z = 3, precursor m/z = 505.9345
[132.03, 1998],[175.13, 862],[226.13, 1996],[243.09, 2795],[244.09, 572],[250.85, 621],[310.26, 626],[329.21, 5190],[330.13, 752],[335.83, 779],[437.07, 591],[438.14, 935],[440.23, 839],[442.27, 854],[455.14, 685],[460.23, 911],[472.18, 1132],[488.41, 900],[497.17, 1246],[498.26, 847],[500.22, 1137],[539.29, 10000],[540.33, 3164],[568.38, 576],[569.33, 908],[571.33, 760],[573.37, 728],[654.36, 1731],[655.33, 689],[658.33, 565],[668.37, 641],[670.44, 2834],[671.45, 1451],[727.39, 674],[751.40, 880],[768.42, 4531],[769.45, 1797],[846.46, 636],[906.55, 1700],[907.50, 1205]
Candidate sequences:
* RSGAQASSTPLSPTR (prob. 99%)
Molecular formula: C61H106N22O23
Error: +1.0 ppm
Intensity explained: 30%
Cleavages seen: 7 of 14
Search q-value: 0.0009
Protein: Prelamin-A/C (LMNA, P02545)
Observed mass: 1514.782 Da
Cleavage: one end was not made by the enzyme
Residues the ladder does not order: R1-Q5, S8-T9, S12-T14
Peak annotations: y1 = 175.13 | y4 = 460.23 | y5 = 573.37 | y6 = 670.44 | y6++ = 335.83 | b5++ = 250.85 | b6 = 571.33 | b7 = 658.33 | b7++ = 329.21 | b9 = 846.46 | y4-H2O = 442.27 | b2-H2O = 226.13 | b8-H2O = 727.39 | b10++ or a5 = 472.18

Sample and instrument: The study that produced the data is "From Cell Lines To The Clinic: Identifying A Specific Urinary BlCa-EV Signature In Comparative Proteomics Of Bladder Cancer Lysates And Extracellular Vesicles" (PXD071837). The sample originates from Homo sapiens. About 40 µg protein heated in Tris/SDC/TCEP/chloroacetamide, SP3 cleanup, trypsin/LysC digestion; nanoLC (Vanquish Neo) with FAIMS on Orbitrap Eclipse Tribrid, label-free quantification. Enzyme: trypsin. Acquired on Orbitrap Eclipse with HCD. Fragment m/z values are accurate only to about 0.5.